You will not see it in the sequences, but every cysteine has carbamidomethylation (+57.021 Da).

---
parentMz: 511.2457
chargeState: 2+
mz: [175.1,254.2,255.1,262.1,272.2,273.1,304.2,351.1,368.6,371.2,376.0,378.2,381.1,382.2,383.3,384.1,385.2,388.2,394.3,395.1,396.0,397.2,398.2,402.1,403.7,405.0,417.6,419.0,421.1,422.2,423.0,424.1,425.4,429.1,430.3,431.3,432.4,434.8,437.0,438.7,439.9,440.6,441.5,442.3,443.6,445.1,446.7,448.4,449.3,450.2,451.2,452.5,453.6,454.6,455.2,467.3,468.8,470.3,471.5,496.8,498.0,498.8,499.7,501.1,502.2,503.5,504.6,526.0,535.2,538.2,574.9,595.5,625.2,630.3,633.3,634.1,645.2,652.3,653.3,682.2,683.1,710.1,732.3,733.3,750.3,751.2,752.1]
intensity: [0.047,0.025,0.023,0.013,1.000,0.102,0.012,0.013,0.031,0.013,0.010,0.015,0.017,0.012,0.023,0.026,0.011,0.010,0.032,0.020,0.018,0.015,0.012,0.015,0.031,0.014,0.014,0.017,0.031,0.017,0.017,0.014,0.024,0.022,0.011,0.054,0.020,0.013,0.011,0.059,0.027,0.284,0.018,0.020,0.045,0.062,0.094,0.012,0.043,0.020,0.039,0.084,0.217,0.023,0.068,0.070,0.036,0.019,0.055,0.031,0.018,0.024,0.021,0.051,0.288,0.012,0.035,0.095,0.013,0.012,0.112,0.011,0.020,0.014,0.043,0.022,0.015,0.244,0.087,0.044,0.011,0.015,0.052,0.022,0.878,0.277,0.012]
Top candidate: RPTDIS[+79.9663]PR
Chance of being right: 0.95
Could also be: none
Formula: C39H69N14O16P
Monoisotopic mass: 1020.4754 Da
Explained intensity: 52%
Bonds covered: 2 of 7
Organism: Mus musculus
Neutral mass: 1020.477 Da
Marked peaks:
| m/z | ion |
|---|---|
| 175.1 | y1 |
| 272.2 | y2 |
| 421.1 | y3-18 |
| 502.2 | parent-18^2 |
| 652.3 | b6-98 |
| 653.3 | b6-98 M+1 |
| 732.3 | b6-18 |
| 750.3 | b6 |
| 751.2 | b6 M+1 |

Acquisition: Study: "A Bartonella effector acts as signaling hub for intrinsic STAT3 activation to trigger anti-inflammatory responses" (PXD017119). Species: Mus musculus. Experimental condition: strain: JAWS II; extract: TiO2 phosphopeptide enrichment. Instrument of acquisition: LTQ Orbitrap Elite. Expect fragment mass errors of up to 0.5 m/z.